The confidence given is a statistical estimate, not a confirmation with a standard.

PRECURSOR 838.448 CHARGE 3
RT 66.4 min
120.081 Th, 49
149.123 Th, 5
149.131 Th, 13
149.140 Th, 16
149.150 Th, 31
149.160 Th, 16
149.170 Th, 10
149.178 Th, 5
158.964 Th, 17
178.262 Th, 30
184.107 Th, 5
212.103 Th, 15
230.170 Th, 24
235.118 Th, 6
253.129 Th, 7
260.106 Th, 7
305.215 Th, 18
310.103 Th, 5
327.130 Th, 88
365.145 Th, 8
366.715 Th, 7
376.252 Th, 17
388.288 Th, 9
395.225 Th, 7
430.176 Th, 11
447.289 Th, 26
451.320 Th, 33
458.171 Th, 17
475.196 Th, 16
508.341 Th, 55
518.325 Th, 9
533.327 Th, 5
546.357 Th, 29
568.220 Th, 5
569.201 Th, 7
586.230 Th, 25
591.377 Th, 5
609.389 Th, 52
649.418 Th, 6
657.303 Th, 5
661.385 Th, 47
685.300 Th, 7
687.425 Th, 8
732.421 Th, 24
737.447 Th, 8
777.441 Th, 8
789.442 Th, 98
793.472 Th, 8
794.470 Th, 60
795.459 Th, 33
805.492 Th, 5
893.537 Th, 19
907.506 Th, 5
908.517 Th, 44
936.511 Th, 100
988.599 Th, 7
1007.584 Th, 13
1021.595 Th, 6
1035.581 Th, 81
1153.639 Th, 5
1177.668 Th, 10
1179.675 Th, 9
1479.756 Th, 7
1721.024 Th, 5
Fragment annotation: y1 at 451.320 | y2 at 508.341 | y3 at 609.389 | y4 at 737.447 | y5 at 794.470 | y6 at 893.537 | y7 at 1021.595 | b1 at 376.252 | b2 at 447.289 | b3 at 546.357 | b4 at 661.385 | b5 at 732.421 | b6 at 789.442 | b7 at 936.511 | b8 at 1035.581 | y3-H2O at 591.377 | y5-NH3 at 777.441 | a7 at 908.517 | a8 at 1007.584 | internal PN-CO at 184.107 | internal PN at 212.103 | internal MQ at 260.106 | internal PND at 327.130 | internal PNDM at 458.171 | internal PNDMQ at 586.230 | internal PNDMQV at 685.300 | immonium F at 120.081 | tag ion at 305.215
Best match: [+304.2071]-AAVDAGFVPNDMQVGQTGK[+304.2071]
P(correct): 99%
Modified residues: a TMTpro tag on the N-terminus and a TMTpro tag on K19
Backbone bonds with an ion: 15 of 18
Protein: Electron transfer flavoprotein subunit alpha, mitochondrial (Etfa, Q99LC5)
Taxon: Mus musculus
Precursor neutral mass: 2512.322 Da
Order not fixed by the main ion series: P9-M12

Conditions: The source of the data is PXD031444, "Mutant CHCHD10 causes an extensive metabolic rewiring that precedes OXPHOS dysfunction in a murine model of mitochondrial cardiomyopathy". Sample origin: Mus musculus. The sample: material: heart. Digest: trypsin. Acquisition: HCD on Orbitrap Fusion Lumos.